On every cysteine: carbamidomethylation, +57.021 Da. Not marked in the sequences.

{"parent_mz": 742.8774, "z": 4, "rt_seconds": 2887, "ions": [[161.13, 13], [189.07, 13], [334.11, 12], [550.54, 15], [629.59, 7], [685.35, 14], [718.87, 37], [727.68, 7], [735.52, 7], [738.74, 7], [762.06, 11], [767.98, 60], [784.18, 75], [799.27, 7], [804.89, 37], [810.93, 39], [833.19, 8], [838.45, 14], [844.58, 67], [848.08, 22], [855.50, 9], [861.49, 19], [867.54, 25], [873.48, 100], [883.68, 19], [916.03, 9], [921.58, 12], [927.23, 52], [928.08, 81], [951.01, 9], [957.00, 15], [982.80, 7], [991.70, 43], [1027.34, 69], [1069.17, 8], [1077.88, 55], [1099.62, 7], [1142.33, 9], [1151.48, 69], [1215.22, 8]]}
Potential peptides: {"TSYSTQFTAESAKPALADNKFLEHRR": 0.99}
Chemical formula: C130H202N38O42
Calculated monoisotopic mass: 2967.4839 Da
Explained intensity: 76%
Protein's organism: Pogona vitticeps
Measured neutral mass: 2967.480 Da
Annotated peaks: 1099.62 y8; 550.54 y8++; 735.52 y12++; 784.18 y13++; 848.08 y14++; 883.68 y15++; 927.23 y16++; 991.70 y17++; 1027.34 y18++; 685.35 y18+++; 1077.88 y19++; 718.87 y19+++; 1151.48 y20++; 767.98 y20+++; 1215.22 y21++; 810.93 y21+++; 844.58 y22+++; 873.48 y23+++; 189.07 b2; 982.80 y17-H2O++; 1142.33 y20-H2O++; 921.58 y24-H2O+++; 334.11 b3-H2O; 161.13 a2; 738.74 prec-H2O++++

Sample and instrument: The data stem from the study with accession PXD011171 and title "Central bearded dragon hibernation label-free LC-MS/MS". Derived from Pogona vitticeps. Digestion protease: trypsin. Tandem mass spectra were obtained on Orbitrap Fusion Lumos. Fragment m/z values are accurate only to about 0.5.